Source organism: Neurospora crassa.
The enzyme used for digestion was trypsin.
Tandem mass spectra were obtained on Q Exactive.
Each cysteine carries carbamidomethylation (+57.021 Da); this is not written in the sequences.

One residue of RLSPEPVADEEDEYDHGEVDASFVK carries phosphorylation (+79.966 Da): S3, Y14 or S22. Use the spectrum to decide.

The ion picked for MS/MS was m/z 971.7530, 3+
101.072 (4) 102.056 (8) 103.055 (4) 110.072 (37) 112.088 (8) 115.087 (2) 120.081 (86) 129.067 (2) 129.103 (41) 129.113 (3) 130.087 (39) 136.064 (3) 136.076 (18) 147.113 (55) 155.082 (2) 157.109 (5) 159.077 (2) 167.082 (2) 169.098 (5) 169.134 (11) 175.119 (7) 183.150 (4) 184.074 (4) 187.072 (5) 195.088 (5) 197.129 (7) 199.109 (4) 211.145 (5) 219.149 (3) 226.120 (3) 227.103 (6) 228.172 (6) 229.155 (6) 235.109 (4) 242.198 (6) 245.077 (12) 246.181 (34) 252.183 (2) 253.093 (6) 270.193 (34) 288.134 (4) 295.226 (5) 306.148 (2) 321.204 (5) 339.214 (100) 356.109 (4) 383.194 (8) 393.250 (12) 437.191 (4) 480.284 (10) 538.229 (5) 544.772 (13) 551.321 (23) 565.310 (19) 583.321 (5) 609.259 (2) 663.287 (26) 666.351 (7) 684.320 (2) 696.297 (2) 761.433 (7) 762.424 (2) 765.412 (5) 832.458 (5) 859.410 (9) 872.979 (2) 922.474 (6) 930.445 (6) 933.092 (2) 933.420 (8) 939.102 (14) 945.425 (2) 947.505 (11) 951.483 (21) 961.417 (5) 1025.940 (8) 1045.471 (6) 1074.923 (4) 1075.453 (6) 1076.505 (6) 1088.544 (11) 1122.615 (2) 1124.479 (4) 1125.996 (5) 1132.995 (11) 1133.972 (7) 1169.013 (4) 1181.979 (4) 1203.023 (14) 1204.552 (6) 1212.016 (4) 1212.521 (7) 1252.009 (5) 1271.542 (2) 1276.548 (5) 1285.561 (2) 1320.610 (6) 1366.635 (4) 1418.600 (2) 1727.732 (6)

S3 bears the modification, and the peptide is RLS(ph)PEPVADEEDEYDHGEVDASFVK. S3, not Y14, is consistent with b5 at 663.287, b7 at 859.410 and b9 at 1045.471. S3 accounts for y5 at 551.321, b5 at 663.287 and y9 at 951.483, which S22 cannot do.

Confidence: 99%
Annotation:
102.056,imm(E)
110.072,imm(H)
112.088,imm(R-NH3)
120.081,imm(F)
129.103,y1-H2O
129.113,a1
130.087,y1-NH3
136.076,imm(Y)
147.113,y1
159.077,internal AS
187.072,internal AD
195.088,internal HG
197.129,y3++
199.109,internal PE-CO
227.103,internal PE
228.172,y2-H2O
229.155,y2-NH3
235.109,internal SF
242.198,a2
245.077,internal DE
246.181,y2
252.183,b2-H2O
253.093,internal DH
270.193,b2
288.134,internal ASF-H2O
306.148,internal ASF
339.214,b3-H3PO4
383.194,internal PVAD
393.250,y3
437.191,b3
480.284,y4
544.772,y10++
551.321,y5
565.310,b5-H3PO4
663.287,b5
666.351,y6
761.433,b7-H3PO4
765.412,y7
832.458,b8-H3PO4
859.410,b7
930.445,b8
939.102,precursor-H3PO4+++
947.505,b9-H3PO4
951.483,y9
961.417,b17-H3PO4++
1025.940,b18-H3PO4++
1045.471,b9
1074.923,b18++
1075.453,b19-H3PO4++
1088.544,y10
1124.479,b19++
1125.996,y20++
1132.995,b20-H3PO4++
1181.979,b20++
1212.016,b22-H3PO4++
1212.521,b22-H3PO4++ iso1
1252.009,b22-H2O++
1285.561,b11-H2O
1320.610,b12-H3PO4
1366.635,y12
1418.600,b12
1727.732,b15-H3PO4